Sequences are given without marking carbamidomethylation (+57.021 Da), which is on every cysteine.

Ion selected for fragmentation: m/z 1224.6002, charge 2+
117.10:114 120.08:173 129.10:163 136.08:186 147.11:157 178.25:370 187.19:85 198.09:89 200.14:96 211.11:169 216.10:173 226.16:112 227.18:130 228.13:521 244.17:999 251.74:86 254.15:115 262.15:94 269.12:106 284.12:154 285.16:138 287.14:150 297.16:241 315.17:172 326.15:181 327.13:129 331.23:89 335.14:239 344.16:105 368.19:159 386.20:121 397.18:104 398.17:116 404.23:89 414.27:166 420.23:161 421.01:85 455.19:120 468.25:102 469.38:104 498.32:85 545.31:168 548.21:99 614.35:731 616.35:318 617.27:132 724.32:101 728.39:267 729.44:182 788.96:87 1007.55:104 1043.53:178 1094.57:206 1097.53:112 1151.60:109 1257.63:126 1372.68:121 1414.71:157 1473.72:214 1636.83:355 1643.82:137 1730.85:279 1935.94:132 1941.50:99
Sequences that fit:
- VQSAGAGFSGLTDYSMFIAMGIPK (prob. 99%)
Modifications: none; Molecular formula: C110H170N26O33S2; Calculated monoisotopic mass: 2447.1865 Da; Precursor error: -0.3 ppm; Explained intensity: 52%; Cleavages seen: 16 of 23; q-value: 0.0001; Measured neutral mass: 2447.186 Da; Order not shown by the fragments: V1-Q2, G5-F8, G10-L11, M16-F17, G21-I22
Identified fragments:
147.11	y(1) +K
244.17	y(2) +P
414.27	y(4) +GI
545.31	y(5) +M
616.35	y(6) +A
729.44	y(7) +I
1007.55	y(9) +MF
1094.57	y(10) +S
1257.63	y(11) +Y
1372.68	y(12) +D
1473.72	y(13) +T
1643.82	y(15) +GL
1730.85	y(16) +S
228.13	b(2) +VQ
315.17	b(3) +S
386.20	b(4) +A
129.10	y(1)-18
226.16	y(2)-18
211.11	b(2)-17
297.16	b(3)-18
368.19	b(4)-18
200.14	a(2)
198.09	internal-QS-18
216.10	internal-QS
269.12	internal-QSA-18
287.14	internal-QSA
344.16	internal-QSAG
120.08	imm F
136.08	imm Y

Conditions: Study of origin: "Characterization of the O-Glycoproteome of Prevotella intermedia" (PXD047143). The sample originates from Prevotella intermedia ATCC 25611 = DSM 20706. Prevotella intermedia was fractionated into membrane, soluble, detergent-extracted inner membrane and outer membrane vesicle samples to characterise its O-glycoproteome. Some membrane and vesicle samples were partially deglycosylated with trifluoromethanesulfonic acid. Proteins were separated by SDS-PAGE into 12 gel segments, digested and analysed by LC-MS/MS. Sample details: strain: ATCC 25611. Protease for the digest: trypsin. Measured on Orbitrap Fusion Lumos.